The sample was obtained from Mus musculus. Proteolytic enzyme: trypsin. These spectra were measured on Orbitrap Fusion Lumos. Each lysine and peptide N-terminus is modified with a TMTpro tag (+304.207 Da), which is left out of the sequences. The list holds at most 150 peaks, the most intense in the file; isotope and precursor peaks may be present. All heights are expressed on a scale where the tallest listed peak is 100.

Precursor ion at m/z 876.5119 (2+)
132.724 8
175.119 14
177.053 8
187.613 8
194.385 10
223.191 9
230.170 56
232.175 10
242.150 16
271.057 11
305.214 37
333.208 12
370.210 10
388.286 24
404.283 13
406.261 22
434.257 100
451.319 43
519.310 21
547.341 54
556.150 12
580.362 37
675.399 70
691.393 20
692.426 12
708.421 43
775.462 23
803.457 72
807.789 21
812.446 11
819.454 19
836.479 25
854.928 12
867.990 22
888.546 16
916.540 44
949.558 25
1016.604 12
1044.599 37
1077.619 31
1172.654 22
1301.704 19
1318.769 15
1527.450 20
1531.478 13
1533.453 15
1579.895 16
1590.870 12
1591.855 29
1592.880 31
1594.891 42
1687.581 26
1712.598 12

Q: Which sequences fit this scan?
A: {"ELQQLQQEK": "very strong"}

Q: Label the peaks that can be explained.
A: 434.26 [b1], 803.46 [b4], 675.40 [b3], 547.34 [b2], 916.54 [b5], 708.42 [y3], 451.32 [y1], 580.36 [y2], 305.21 [tag ion], 1044.60 [b6], 1077.62 [y6], 836.48 [y4], 949.56 [y5], 775.46 [a4], 867.99 [parent-NH3++], 1172.65 [b7], 406.26 [a1], 691.39 [y3-NH3], 1301.70 [b8], 819.45 [y4-NH3], 888.55 [a5], 242.15 [LQ internal], 1318.77 [y8], 1016.60 [a6], 370.21 [LQQ internal]

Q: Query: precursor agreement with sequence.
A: m/z calculated: 876.5110. Resulting error: +1.0 ppm.

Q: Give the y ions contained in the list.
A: y1, y2, y3, y4, y5, y6 and y8.

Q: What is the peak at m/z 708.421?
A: The signal at m/z 708.421 corresponds to y3, namely the last 3 residues (QEK), charge 1+.

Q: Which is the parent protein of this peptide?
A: Nitric oxide-associated protein 1 (Noa1, Q9JJG9), residues 94 to 102.